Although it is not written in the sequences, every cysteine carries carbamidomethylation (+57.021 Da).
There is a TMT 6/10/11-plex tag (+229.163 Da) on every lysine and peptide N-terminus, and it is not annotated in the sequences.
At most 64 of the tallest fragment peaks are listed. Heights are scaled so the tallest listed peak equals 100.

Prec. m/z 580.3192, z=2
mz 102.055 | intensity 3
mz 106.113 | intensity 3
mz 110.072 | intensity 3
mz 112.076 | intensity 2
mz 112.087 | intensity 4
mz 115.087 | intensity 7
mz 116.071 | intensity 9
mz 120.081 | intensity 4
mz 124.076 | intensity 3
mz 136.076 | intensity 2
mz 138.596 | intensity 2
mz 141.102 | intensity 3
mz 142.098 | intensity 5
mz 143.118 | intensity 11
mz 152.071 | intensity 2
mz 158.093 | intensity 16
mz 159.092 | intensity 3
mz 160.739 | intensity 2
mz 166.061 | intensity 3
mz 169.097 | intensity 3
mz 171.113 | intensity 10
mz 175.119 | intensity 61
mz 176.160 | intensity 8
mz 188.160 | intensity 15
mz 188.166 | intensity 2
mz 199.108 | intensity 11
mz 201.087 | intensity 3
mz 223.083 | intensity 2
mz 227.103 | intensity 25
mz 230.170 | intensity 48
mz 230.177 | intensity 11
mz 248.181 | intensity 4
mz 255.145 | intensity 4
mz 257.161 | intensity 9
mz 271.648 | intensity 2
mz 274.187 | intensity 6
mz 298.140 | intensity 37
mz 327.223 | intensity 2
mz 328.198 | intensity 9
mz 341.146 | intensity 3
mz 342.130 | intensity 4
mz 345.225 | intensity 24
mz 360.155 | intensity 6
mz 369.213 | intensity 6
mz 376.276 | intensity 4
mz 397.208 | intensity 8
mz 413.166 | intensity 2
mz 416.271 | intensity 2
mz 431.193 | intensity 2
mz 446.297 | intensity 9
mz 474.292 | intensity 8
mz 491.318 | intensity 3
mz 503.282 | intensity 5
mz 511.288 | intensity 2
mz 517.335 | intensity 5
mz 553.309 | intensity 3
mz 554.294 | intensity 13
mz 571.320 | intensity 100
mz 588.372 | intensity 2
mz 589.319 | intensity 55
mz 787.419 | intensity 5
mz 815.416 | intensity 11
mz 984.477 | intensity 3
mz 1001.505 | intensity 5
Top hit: PFDPEAVR
Confidence in the match: 0.99
Calculated monoisotopic mass: 1158.6236 Da
Precursor mass error: +0.2 ppm
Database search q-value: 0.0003
Protein: Transcription elongation factor SPT5 (Spt5, Q9V460)
Location: 379-386
Measured neutral mass: 1158.624 Da
Marked peaks:
- E immonium, 102.055
- R-NH3 immonium, 112.087
- F immonium, 120.081
- internal AV-CO, 143.118
- y1-NH3+, 158.093
- internal AV, 171.113
- y1+, 175.119
- internal PE-CO, 199.108
- internal EA, 201.087
- internal PE, 227.103
- tag ion, 230.170
- y2-NH3+, 257.161
- y2+, 274.187
- internal PEA, 298.140
- b1+, 327.223
- y3-NH3+, 328.198
- internal DPE, 342.130
- y3+, 345.225
- internal FDP, 360.155
- internal PEAV, 397.208
- internal DPEA, 413.166
- a2+, 446.297
- b2+, 474.292
- y5-H2O+, 553.309
- y5-NH3+, 554.294
- y5+, 571.320
- b3+, 589.319
- a5+, 787.419
- b5+, 815.416

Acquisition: The sample was obtained from Drosophila melanogaster. Experimental condition: material: whole embryos; time: 3-5 h after egg laying (post-MZT); extract: iPOND streptavidin pull-down of EdU-labelled nascent chromatin; multiplexed conditions: EdU pulse and thymidine chase replicates. Proteolysis: trypsin. Fragment ions were generated by HCD.